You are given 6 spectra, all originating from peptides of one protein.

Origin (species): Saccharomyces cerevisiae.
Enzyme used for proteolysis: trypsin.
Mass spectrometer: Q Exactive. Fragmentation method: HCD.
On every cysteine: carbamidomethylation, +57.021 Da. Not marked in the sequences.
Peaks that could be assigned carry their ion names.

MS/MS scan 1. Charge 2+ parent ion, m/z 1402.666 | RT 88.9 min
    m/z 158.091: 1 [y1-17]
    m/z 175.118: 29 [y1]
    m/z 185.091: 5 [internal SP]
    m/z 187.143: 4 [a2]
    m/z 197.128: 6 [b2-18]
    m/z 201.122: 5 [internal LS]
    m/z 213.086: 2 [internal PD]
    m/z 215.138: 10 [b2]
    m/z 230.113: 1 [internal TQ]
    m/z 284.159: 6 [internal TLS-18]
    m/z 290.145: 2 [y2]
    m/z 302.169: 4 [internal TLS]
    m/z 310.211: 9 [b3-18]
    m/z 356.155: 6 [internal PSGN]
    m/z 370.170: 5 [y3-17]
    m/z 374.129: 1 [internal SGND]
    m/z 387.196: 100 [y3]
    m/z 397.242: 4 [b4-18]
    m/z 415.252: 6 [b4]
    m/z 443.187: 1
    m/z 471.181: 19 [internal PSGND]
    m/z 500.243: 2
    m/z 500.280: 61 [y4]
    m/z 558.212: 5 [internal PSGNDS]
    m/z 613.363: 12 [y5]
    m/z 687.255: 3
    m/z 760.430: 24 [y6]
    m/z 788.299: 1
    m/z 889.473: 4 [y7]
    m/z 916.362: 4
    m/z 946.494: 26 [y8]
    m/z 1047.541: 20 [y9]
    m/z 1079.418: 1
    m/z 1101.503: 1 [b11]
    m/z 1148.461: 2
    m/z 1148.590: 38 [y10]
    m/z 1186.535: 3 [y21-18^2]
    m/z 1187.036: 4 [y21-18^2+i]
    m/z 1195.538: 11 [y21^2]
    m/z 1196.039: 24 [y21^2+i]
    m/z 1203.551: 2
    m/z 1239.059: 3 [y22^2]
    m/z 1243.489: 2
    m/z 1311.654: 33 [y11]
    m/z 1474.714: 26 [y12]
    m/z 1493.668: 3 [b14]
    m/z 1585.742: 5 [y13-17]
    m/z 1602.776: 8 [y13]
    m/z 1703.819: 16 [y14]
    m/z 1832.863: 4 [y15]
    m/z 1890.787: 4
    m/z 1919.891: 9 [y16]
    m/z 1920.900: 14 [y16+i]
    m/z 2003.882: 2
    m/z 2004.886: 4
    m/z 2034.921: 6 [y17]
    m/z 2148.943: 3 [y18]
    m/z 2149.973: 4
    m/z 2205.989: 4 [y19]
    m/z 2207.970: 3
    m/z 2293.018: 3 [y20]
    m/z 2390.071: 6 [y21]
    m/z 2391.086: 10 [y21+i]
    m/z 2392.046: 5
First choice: LTLSPSGNDSETQYYTTGEFILPDR (high)

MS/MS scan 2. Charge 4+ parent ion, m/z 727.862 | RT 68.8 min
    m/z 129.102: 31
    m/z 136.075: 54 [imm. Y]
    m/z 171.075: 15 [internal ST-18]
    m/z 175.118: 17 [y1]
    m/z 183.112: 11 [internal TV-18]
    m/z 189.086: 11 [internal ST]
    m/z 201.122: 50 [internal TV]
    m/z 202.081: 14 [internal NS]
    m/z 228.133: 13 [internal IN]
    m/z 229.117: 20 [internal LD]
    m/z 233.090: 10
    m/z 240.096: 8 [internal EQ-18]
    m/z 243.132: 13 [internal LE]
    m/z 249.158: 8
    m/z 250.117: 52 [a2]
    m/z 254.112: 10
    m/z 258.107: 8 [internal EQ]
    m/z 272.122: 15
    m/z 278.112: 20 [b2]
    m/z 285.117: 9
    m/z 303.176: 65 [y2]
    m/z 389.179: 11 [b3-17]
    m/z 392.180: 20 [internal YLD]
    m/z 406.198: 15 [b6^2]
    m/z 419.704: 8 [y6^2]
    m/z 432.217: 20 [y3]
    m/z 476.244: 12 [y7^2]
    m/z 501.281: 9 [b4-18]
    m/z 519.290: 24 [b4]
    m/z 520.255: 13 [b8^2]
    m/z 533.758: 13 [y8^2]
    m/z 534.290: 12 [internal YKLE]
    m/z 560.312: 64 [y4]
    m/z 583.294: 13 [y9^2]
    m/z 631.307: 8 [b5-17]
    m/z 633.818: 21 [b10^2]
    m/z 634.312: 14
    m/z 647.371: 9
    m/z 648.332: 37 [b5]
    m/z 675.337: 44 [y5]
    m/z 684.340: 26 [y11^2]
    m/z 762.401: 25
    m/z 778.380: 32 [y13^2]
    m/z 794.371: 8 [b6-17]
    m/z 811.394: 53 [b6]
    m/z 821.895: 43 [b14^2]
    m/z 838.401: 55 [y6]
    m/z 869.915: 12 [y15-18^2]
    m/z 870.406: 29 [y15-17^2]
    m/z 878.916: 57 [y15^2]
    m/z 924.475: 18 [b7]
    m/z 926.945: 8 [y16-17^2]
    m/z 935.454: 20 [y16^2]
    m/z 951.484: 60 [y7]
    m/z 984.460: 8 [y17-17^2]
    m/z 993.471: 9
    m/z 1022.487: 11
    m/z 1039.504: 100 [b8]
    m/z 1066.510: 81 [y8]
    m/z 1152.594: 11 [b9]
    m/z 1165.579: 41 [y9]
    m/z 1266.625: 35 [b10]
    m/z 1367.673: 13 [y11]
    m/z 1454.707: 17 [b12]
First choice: NYKLEYLDINSTSTTVDLYDKEQR (high)

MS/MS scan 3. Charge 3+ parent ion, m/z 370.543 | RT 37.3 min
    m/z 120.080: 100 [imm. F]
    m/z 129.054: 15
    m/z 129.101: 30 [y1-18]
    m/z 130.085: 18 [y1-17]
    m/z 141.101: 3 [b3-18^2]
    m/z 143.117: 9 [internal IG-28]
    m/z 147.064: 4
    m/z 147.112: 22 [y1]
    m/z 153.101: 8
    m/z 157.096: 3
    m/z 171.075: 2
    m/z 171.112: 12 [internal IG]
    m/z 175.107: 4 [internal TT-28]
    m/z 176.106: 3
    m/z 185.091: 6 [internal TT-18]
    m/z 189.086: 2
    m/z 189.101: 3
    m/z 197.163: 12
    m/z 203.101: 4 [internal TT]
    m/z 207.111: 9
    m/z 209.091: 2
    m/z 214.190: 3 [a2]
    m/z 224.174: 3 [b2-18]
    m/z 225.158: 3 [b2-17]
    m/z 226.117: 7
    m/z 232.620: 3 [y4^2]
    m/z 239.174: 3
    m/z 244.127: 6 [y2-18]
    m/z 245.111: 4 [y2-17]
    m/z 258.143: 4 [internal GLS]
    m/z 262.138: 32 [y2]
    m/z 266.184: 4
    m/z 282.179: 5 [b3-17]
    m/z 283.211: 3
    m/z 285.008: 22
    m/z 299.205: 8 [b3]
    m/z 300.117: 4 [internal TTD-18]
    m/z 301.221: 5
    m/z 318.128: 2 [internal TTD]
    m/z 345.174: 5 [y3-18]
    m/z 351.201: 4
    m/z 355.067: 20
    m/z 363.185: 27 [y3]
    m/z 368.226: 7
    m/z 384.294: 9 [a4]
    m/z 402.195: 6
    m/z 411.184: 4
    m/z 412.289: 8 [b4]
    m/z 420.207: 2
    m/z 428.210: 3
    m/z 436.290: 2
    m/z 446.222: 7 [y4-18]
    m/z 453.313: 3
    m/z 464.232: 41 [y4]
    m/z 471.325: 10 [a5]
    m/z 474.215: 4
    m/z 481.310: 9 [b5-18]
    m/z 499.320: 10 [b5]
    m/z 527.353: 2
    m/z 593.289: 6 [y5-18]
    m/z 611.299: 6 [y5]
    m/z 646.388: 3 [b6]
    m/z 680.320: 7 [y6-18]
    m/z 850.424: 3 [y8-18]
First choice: KIGLSFTTDK (fairly high)

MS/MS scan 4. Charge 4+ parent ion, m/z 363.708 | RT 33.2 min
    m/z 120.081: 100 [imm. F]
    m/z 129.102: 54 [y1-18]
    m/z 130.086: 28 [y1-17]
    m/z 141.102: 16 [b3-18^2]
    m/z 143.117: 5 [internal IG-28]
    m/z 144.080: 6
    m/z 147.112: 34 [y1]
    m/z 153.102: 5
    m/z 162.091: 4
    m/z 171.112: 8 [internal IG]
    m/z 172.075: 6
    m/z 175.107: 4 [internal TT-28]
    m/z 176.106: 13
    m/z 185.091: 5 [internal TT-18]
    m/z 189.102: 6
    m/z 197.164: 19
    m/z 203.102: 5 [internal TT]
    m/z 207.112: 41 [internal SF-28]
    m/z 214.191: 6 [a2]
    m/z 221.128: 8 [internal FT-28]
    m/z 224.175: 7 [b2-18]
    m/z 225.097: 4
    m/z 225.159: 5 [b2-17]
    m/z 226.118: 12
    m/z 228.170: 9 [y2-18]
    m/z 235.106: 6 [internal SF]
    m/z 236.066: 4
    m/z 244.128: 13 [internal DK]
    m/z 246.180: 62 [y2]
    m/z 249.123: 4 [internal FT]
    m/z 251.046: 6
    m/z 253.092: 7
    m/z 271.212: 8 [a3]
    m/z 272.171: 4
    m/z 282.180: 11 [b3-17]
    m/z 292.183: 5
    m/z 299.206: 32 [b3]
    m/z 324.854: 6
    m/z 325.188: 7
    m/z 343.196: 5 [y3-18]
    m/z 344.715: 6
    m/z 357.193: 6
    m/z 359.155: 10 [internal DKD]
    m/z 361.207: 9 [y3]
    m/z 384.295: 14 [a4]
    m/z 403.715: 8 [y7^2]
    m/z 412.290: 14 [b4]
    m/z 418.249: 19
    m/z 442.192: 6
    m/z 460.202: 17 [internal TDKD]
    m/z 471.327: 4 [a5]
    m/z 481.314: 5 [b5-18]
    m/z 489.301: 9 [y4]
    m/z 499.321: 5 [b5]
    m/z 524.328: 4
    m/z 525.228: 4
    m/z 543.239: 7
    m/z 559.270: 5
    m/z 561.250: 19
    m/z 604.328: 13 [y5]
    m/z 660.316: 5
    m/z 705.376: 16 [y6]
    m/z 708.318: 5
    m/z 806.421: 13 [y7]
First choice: KIGLSFTTDKDVK (high)

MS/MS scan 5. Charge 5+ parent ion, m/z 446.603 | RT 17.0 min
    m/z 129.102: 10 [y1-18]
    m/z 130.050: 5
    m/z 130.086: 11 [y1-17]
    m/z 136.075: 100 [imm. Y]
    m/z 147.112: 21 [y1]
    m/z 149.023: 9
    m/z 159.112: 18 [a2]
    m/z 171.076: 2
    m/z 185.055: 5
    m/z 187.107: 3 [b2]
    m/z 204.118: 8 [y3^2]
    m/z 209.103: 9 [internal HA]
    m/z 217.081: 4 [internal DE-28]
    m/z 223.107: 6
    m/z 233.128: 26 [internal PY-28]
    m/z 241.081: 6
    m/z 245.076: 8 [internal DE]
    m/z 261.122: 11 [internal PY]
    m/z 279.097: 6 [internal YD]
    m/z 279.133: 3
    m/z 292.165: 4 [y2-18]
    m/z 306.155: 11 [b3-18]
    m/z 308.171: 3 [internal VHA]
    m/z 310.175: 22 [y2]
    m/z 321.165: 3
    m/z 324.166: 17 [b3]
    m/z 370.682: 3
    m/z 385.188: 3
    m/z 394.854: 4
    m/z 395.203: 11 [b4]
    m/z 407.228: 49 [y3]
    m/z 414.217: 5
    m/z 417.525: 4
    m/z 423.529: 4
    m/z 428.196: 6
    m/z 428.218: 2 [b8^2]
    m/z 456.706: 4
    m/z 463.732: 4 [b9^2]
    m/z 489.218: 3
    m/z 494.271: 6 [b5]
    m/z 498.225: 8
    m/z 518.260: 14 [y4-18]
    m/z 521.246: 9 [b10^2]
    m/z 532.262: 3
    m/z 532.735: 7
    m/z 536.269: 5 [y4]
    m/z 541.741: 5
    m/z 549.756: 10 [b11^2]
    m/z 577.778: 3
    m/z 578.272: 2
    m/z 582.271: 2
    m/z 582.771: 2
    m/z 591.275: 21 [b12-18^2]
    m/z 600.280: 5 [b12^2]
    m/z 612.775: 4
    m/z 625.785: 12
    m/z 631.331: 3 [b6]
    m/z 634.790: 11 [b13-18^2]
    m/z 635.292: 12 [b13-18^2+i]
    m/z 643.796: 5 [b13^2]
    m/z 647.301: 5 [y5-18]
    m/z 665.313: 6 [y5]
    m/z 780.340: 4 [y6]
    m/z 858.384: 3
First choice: SVHAVHSHADGTSYDEEPYK (high)

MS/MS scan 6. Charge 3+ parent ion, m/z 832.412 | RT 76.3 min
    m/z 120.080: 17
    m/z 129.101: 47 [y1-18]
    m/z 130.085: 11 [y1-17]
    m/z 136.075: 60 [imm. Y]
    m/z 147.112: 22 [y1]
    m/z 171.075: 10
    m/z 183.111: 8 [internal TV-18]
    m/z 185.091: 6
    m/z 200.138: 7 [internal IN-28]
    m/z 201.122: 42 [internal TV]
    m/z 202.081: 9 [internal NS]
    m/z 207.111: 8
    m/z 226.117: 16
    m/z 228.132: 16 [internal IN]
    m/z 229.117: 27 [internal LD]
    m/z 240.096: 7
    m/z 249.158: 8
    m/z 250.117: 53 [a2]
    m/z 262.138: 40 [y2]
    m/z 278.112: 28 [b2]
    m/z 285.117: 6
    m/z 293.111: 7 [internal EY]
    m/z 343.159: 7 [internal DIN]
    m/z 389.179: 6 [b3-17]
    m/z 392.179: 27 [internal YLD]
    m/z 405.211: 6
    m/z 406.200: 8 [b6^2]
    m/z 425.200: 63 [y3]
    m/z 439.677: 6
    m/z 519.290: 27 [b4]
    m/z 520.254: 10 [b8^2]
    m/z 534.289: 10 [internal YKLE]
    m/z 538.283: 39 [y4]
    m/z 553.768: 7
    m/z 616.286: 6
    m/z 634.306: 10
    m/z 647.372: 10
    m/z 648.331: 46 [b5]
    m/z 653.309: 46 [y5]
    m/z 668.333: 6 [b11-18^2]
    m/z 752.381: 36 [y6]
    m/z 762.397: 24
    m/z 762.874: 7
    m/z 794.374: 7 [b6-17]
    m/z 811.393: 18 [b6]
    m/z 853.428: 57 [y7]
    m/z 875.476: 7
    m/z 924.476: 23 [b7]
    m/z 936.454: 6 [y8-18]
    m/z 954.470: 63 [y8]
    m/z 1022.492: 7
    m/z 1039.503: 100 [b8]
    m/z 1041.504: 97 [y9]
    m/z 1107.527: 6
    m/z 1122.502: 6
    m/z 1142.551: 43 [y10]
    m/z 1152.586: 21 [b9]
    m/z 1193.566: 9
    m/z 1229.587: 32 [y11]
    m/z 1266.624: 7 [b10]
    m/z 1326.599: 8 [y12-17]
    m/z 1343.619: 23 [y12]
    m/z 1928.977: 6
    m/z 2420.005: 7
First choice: NYKLEYLDINSTSTTVDLYDK (high)

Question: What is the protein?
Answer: Dolichyl-diphosphooligosaccharide--protein glycosyltransferase subunit WBP1 (WBP1, P33767).

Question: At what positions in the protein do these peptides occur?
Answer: NYKLEYLDINSTSTTVDLYDK (51-71), NYKLEYLDINSTSTTVDLYDKEQR (51-74), SVHAVHSHADGTSYDEEPYK (266-285), LTLSPSGNDSETQYYTTGEFILPDR (325-349), KIGLSFTTDK (361-370), KIGLSFTTDKDVK (361-373).

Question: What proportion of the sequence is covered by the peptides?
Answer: The sequence coverage is 82 of 430 residues, equal to 19%.